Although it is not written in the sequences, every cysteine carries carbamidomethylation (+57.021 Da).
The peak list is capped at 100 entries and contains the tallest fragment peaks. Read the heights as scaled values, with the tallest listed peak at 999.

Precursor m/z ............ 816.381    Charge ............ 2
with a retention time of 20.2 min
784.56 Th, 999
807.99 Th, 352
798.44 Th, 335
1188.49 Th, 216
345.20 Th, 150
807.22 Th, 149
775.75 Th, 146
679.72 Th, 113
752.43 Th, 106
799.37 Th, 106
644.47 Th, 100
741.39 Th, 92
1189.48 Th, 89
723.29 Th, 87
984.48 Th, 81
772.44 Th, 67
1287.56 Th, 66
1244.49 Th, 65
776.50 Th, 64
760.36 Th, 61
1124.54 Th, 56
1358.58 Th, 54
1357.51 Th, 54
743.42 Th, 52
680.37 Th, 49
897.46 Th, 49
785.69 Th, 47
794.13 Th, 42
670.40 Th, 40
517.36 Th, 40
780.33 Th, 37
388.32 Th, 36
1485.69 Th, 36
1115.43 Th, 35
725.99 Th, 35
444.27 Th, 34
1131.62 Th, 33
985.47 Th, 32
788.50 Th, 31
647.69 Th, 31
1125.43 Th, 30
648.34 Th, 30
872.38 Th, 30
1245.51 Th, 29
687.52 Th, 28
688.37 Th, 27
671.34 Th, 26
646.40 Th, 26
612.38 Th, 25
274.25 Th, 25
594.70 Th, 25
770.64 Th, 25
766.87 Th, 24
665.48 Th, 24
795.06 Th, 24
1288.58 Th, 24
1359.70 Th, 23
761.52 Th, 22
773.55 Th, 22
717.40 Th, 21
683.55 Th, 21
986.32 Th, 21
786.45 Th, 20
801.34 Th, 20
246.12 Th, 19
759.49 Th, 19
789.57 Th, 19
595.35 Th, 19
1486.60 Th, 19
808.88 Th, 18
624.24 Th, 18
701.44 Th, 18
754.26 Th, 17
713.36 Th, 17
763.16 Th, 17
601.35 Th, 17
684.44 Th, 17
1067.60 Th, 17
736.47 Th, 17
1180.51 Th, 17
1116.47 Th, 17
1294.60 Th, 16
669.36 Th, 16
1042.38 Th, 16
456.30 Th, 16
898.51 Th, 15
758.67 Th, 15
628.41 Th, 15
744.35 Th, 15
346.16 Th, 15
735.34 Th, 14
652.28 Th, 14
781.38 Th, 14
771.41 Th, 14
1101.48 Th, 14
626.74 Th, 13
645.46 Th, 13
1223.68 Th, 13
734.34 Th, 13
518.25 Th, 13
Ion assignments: 388.32 y3, 517.36 y4, 646.40 y5, 760.36 y6, 897.46 y7, 984.48 y8, 1131.62 y9, 1188.49 y10, 594.70 y10++, 1287.56 y11, 644.47 y11++, 1358.58 y12, 345.20 b3, 444.27 b4, 648.34 b6, 872.38 b8, 1115.43 b10, 1244.49 b11, 1357.51 b12, 1485.69 b13, 717.40 b7-H2O, 679.72 y12++ or b12++, 807.22 parent-H2O++, 518.25 y4 iso1, 761.52 y6 iso1, 898.51 y7 iso1, 985.47 y8 iso1, 1116.47 b10 iso1, 1189.48 y10 iso1, 1245.51 b11 iso1, 1288.58 y11 iso1, 1359.70 y12 iso1, 1486.60 b13 iso1
Hits:
* CLAVGM(+15.99)SHNEELQK - 0.99
Modified residues: oxidation on M6
Calculated monoisotopic mass: 1630.7443 Da
Share of listed intensity explained: 33%
Bonds covered: 12 of 13
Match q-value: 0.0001

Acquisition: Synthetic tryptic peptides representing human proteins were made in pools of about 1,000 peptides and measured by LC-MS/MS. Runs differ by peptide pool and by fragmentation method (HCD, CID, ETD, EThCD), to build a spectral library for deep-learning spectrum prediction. Conditions of this sample: run type: standard; material: synthetic tryptic peptide pool. The mass spectrometer used was Orbitrap Fusion ETD, with CID as the fragmentation method. Fragment masses are of low resolution, good to about 0.5 m/z. Source: synthetic peptides.